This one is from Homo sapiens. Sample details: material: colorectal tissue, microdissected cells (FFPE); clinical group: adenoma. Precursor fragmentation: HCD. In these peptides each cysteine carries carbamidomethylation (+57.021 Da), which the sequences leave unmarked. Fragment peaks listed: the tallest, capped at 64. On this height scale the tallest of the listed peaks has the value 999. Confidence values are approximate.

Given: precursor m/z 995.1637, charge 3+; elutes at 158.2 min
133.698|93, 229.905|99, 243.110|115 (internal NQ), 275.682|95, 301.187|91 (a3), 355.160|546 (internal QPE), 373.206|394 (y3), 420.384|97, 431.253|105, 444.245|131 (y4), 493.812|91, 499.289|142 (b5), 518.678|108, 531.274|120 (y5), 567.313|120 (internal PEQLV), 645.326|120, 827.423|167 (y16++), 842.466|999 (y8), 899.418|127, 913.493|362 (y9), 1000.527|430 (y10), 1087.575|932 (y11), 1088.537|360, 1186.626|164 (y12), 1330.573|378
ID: SLQGIDSQCVNQPEQLVSSAPTLSAPEK
Estimated confidence: 90%
Modifications: only the fixed ones
Molecular formula: C125H207N35O47S
Calculated monoisotopic mass: 2982.4604 Da
Error: +3.0 ppm
Source protein: Non-homologous end-joining factor 1 (NHEJ1, Q9H9Q4)
Organism: Homo sapiens
Precursor neutral mass: 2982.469 Da
Stretches of unproven order: S1-I5, D6-Q12, P13-L16, P21-L23, P26-K28